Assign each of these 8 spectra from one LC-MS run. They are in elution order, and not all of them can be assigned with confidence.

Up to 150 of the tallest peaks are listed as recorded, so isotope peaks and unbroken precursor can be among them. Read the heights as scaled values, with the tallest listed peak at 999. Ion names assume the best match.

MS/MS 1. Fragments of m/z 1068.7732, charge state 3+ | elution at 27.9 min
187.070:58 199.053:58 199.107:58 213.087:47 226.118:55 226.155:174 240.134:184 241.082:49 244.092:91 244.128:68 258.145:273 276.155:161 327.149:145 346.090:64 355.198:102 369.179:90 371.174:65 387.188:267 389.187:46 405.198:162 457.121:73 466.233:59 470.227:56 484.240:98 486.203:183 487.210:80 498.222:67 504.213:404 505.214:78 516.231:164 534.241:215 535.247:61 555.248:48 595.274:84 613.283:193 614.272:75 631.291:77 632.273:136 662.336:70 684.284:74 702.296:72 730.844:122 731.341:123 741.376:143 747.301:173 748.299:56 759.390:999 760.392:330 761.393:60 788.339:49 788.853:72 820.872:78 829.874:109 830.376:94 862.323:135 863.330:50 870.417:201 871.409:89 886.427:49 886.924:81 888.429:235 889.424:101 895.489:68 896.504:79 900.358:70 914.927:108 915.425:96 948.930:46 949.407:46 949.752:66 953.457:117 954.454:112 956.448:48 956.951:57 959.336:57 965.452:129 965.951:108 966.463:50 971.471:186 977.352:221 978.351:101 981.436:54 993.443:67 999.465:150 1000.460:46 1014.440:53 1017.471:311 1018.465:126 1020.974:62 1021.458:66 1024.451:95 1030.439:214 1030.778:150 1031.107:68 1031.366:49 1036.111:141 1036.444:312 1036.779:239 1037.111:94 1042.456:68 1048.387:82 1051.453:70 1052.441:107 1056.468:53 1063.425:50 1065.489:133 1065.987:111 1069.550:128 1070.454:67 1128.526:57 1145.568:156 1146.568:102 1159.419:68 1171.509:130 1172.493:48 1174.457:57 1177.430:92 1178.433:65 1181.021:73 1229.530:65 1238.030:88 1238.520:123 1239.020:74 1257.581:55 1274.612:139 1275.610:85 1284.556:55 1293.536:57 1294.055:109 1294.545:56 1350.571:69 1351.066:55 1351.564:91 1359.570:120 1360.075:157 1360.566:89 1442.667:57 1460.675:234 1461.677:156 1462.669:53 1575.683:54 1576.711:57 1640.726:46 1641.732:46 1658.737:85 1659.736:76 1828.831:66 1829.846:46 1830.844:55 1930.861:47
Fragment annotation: 226.118: y3++ +EFR, 1056.468: y8, 1171.509: y9 +D, 516.231: b5, 387.188: b7++ +KE, 870.417: b8 +P, 498.222: b5-H2O, 1284.556: b23-H2O++
Candidates, best first:
* LGEESKEPLSDEDEEDN(+0.98)DDVEPIS(+79.97)EFR via the M+1 peak	30%
* LGEESKEPLSDEDEEDNDDVEPIS(+79.97)EFR via the M+2 peak	15%
A deamidated peptide is hard to tell from a heavier isotope of the unmodified one.

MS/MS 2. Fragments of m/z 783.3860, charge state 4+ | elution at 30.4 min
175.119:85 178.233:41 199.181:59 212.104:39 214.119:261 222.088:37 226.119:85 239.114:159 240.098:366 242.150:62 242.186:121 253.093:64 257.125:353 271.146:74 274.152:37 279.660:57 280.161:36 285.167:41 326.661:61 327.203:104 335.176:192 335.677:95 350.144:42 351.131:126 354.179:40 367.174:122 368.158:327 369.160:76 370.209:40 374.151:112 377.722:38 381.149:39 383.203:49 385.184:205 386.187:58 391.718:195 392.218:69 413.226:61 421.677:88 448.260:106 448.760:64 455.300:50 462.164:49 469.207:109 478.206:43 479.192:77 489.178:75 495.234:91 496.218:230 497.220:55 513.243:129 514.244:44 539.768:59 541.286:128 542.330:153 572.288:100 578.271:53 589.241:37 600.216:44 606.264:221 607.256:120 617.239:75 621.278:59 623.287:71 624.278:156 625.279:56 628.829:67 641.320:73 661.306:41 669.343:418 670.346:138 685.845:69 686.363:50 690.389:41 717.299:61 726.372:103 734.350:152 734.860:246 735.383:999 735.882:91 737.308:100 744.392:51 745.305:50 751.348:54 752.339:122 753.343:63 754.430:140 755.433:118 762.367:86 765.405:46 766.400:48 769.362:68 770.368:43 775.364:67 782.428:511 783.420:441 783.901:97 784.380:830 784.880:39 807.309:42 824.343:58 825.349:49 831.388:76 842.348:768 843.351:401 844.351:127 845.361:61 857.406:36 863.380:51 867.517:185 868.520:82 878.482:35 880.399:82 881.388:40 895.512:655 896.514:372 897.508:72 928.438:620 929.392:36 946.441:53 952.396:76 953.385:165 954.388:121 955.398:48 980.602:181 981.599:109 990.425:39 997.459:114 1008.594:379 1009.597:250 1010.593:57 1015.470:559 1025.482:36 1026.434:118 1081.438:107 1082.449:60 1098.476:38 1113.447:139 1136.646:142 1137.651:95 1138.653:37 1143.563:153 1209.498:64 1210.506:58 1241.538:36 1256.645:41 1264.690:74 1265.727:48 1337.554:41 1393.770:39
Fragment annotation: 374.151: y3 +HMS, 489.178: y4 +N(+0.98), 617.239: y5 +Q, 842.348: y7 +PQ, 421.677: y7++, 1098.476: y9 +QQ, 285.167: b2 +RQ, 413.226: b3 +Q, 541.286: b4 +Q, 271.146: b4++, 669.343: b5 +Q, 335.176: b5++, 391.718: b6++ +L, 895.512: b7 +L, 448.260: b7++, 1008.594: b8 +I, 1136.646: b9 +Q, 600.216: y5-NH3, 824.343: y7-H2O, 952.396: y8-H2O, 953.385: y8-NH3, 1081.438: y9-NH3, 1209.498: y10-NH3, 1337.554: y11-NH3, 326.661: b5-NH3++, 765.405: b6-NH3, 383.203: b6-NH3++, 878.482: b7-NH3, 867.517: a7, 980.602: a8, 354.179: int(QQP), 370.209: int(QQL), 381.149: int(QN(+0.98)H), 385.184: int(QQQ), 469.207: int(PQQN(+0.98)), 513.243: int(QQQQ), 606.264: int(PQQN(+0.98)H), 737.308: int(PQQN(+0.98)HM), 335.677: b5++ 13C, 386.187: int(QQQ) 13C, 392.218: b6++ 13C, 448.760: b7++ 13C, 514.244: int(QQQQ) 13C, 670.346: b5 13C, 825.349: y7-H2O 13C, 843.351: y7 13C, 844.351: y7 13C2, 845.361: y7 13C3, 868.520: a7 13C, 896.514: b7 13C, 954.388: y8-NH3 13C, 955.398: y8-NH3 13C2, 981.599: a8 13C, 1009.597: b8 13C, 1010.593: b8 13C2, 1082.449: y9-NH3 13C, 1137.651: b9 13C, 1138.653: b9 13C2, 1210.506: y10-NH3 13C
Candidates, best first:
* RQQQQLLIQQQQQQQQQQPQQN(+0.98)HMS	95%
Molecular formula: C127H208N46O45S; Bonds covered: 13 of 24; Protein: Protein lin-7 homolog A (Lin7a, Q8JZS0)

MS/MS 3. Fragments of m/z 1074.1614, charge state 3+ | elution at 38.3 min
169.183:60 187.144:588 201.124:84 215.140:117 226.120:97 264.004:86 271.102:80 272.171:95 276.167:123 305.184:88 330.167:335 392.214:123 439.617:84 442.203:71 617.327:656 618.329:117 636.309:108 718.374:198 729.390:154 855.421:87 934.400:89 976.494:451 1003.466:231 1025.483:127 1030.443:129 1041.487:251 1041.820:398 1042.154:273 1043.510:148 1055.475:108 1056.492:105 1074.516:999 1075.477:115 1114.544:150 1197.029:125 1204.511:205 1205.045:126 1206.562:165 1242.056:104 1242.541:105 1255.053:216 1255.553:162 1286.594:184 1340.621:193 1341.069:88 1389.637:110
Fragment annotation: 305.184: y3 +SAK, 392.214: y4 +S, 617.327: y6 +PQ, 718.374: y7 +T, 855.421: y8 +H, 1043.510: y10 +ST, 215.140: b2 +TI, 330.167: b3 +D, 1114.544: b11, 1286.594: b13 +GD, 201.124: y2-NH3, 1340.621: y27-H3PO4++, 187.144: a2, 1041.487: precursor-H3PO4+++, 226.120: int(PQ), 618.329: y6 13C, 1041.820: precursor-H3PO4+++ 13C, 1042.154: precursor-H3PO4+++ 13C2
Candidates, best first:
* TIDLGAAAHYTGDKAS(+79.97)PDQNASTHTPQSSAK	85%
Molecular formula: C131H207N40O53P; Bonds covered: 10 of 30; Protein: Clathrin interactor 1 (Clint1, Q99KN9)

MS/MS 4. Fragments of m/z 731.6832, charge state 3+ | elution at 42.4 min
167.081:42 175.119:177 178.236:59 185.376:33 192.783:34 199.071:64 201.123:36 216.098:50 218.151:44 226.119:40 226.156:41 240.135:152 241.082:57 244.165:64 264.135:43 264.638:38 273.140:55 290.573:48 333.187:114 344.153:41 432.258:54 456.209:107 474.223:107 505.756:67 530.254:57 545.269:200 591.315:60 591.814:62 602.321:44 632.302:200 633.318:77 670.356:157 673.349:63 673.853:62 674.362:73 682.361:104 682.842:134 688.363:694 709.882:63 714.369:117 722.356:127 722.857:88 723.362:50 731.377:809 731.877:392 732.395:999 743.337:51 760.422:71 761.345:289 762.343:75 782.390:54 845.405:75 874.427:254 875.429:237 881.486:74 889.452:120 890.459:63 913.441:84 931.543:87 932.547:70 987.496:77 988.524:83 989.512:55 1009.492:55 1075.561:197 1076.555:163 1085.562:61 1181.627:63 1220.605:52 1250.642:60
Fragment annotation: 175.119: y1 +R, 333.187: y3 +AS, 545.269: y5 +PD, 273.140: y5++, 632.302: y6 +S, 761.345: y7 +E, 874.427: y8 +L, 987.496: y9 +L, 1181.627: y11 +PP, 591.315: y11++, 216.098: y4-NH3++, 264.135: y5-H2O++, 743.337: y7-H2O, 1250.642: y12-H3PO4, 913.441: b9-H3PO4, 505.756: b10-H3PO4++, 264.638: y5-H2O++ 13C, 591.814: y11++ 13C, 762.343: y7 13C, 875.429: y8 13C
Candidates, best first:
* SDSQQAVKS(+79.97)PPLLESPDASR via the M+1 peak	80%
* SDS(+79.97)QQAVKSPPLLESPDASR via the M+1 peak	10%
* S(+79.97)DSQQAVKSPPLLESPDASR via the M+1 peak	10%
Too few site-determining ions to place the modification firmly.
Protein: Sorting nexin-17 (Snx17, Q8BVL3)

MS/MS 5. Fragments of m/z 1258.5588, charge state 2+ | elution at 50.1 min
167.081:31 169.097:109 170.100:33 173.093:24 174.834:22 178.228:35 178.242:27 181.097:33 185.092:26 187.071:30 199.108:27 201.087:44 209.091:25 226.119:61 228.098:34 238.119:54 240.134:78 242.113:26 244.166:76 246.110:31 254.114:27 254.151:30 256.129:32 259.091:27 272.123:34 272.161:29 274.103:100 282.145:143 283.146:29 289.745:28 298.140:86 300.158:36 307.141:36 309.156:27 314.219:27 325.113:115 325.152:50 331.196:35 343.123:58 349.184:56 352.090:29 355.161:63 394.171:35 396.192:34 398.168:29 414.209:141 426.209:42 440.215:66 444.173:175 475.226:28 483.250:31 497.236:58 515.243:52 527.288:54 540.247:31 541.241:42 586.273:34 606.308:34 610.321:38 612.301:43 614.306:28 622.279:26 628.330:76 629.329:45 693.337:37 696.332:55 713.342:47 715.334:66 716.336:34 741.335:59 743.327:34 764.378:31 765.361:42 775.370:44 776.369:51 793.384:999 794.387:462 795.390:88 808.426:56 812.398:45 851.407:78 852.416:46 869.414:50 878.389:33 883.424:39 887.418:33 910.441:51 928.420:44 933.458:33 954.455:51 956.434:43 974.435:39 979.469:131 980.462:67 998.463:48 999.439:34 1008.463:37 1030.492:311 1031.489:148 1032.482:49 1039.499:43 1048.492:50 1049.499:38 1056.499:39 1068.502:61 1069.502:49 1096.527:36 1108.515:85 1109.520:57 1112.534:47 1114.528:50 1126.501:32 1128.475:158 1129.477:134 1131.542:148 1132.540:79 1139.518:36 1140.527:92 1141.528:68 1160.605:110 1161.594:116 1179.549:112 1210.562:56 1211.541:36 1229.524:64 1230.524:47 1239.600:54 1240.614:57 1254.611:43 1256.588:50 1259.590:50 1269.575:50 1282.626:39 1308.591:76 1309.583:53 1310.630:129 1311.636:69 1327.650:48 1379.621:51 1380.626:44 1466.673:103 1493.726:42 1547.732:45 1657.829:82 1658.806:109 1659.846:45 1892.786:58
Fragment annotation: 244.166: y2 +PK, 331.196: y3 +S, 606.308: y6 +STS, 693.337: y7 +S, 764.378: y8 +A, 851.407: y9 +S, 979.469: y11 +GA, 1108.515: y12 +E, 1179.549: y13 +A, 1308.591: y14 +E, 1379.621: y15 +A, 1547.732: y17 +PA, 974.435: y21++, 201.087: b2 +AE, 272.123: b3 +A, 765.361: y17-H2O++, 254.114: b3-H2O, 1892.786: b21-H2O, 173.093: a2, 852.416: y9 13C, 1109.520: y12 13C, 1380.626: y15 13C
Candidates, best first:
* AEAEPAEPSSPAAEAEGASASSTSSPK	90%
Molecular formula: C102H162N28O46; Bonds covered: 15 of 26; Protein: Myristoylated alanine-rich C-kinase substrate (Marcks, P26645)

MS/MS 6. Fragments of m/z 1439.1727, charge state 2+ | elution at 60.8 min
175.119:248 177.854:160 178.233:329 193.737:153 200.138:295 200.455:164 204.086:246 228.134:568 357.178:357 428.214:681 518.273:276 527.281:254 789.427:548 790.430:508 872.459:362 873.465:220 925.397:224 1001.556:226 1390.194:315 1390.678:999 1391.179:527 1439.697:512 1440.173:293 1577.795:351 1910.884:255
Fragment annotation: 175.119: y1 +R, 518.273: y4 +TQN, 789.427: y7 +GTL, 228.134: b2 +NL, 357.178: b3 +E, 428.214: b4 +A, 527.281: b5 +V, 872.459: y8-H3PO4, 200.138: a2, 790.430: y7 13C, 873.465: y8-H3PO4 13C
Candidates, best first:
* NLEAVETLGSTSTIC(+57.02)SDKT(+79.97)GTLTQNR via the M+1 peak	35%
* NLEAVETLGSTSTIC(+57.02)S(+79.97)DKTGTLTQNR via the M+1 peak	15%
* NLEAVETLGSTSTIC(+57.02)SDKTGT(+79.97)LTQNR via the M+1 peak	15%
* NLEAVETLGSTS(+79.97)TIC(+57.02)SDKTGTLTQNR via the M+1 peak	5%
Too few site-determining ions to place the modification firmly.

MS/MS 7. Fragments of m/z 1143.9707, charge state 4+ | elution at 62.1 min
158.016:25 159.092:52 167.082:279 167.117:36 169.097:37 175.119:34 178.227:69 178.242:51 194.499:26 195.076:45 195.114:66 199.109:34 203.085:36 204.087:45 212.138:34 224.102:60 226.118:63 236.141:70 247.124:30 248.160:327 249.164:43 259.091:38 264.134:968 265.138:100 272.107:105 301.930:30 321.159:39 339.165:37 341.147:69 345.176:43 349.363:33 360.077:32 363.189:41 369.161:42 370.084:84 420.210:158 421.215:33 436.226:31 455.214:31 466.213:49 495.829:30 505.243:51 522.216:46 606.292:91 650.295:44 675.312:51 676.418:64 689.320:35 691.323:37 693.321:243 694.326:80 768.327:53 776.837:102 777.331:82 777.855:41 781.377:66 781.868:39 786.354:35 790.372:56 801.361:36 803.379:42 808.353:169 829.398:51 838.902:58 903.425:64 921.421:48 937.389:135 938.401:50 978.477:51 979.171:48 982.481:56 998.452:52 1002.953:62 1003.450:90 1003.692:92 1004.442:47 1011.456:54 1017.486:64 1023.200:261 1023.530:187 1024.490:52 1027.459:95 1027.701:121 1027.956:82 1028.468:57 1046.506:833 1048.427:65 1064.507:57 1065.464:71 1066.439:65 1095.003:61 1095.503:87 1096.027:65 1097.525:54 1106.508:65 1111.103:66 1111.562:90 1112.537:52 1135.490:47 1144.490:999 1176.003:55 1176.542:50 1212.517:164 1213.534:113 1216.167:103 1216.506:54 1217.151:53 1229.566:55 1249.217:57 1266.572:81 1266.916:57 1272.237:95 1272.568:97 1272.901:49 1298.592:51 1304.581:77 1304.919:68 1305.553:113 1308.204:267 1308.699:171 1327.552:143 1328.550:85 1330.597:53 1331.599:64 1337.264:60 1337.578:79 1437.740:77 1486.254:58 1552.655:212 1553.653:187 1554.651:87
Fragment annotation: 248.160: y2 +TK, 363.189: y3 +D, 420.210: y4 +G, 606.292: y5 +W, 693.321: y6 +S, 808.353: y7 +D, 937.389: y8 +E, 1065.464: y9 +Q, 1212.517: y10 +F, 1327.552: y11 +D, 1552.655: y13 +PQ, 776.837: y13++, 1176.003: y20++, 203.085: b2 +MA, 370.084: b3 +S(+79.97), 345.176: y3-H2O, 675.312: y6-H2O, 1048.427: y9-NH3, 768.327: y13-NH3++, 272.107: b3-H3PO4, 369.161: b4-H3PO4, 466.213: b5-H3PO4, 650.295: b7-H3PO4, 339.165: int(PPSG), 341.147: int(PQD), 455.214: int(PVEE), 159.092: immonium W, 249.164: y2 13C, 421.215: y4 13C, 694.326: y6 13C, 777.331: y13++ 13C, 938.401: y8 13C, 1328.550: y11 13C, 1553.653: y13 13C, 1554.651: y13 13C2
Candidates, best first:
* MAS(+79.97)PPPSGPPSAAHT(+79.97)PFHQS(+79.97)PVEEKSEPQDFQEDSWGDTK	45%
* MAS(+79.97)PPPSGPPS(+79.97)AAHTPFHQS(+79.97)PVEEKSEPQDFQEDSWGDTK	15%
* MAS(+79.97)PPPSGPPSAAHTPFHQS(+79.97)PVEEKS(+79.97)EPQDFQEDSWGDTK	10%
* MAS(+79.97)PPPSGPPS(+79.97)AAHT(+79.97)PFHQSPVEEKSEPQDFQEDSWGDTK	10%
Too few site-determining ions to place the modification firmly.

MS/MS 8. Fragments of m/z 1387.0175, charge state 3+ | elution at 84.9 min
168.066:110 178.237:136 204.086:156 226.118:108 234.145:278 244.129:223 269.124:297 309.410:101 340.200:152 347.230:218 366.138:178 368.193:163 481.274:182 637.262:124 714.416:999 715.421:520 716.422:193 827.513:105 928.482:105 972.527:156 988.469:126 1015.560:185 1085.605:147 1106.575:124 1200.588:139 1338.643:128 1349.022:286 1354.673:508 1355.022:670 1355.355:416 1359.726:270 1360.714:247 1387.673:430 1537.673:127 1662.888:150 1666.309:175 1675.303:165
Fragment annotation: 234.145: y2 +SK, 347.230: y3 +I, 714.416: y7, 244.129: b3 +AAT, 1666.309: y31-H3PO4++, 226.118: b3-H2O, 269.124: int(PGN), 368.193: int(PGNV), 481.274: int(PGNVI), 715.421: y7 13C, 716.422: y7 13C2
Candidates, best first:
* AATITGTLSRISLNDDEEEKGTNPEGLS(+79.97)YSTLPGNVISK via the M+1 peak	10%
* AATITGTLSRISLNDDEEEKGTNPEGLSYS(+79.97)TLPGNVISK via the M+1 peak	10%
* AATITGTLSRIS(+79.97)LNDDEEEKGTNPEGLSYSTLPGNVISK via the M+1 peak	5%
* AATITGTLS(+79.97)RISLNDDEEEKGTNPEGLSYSTLPGNVISK via the M+1 peak	5%
Too few site-determining ions to place the modification firmly.

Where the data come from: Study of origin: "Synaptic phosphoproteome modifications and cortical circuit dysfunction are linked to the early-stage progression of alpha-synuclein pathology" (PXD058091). Organism(s): Mus musculus. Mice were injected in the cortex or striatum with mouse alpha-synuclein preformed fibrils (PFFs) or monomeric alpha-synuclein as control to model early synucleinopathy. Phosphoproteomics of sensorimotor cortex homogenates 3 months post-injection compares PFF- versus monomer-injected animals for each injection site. Experimental condition: strain: C57; material: sensorimotor cortex homogenate; treatment: monomeric alpha-synuclein (control); time: 3 months post-injection; extract: phosphopeptide enrichment (PolyMAC). Proteins were digested with trypsin. Instrument = Orbitrap Fusion Lumos; fragmentation = HCD.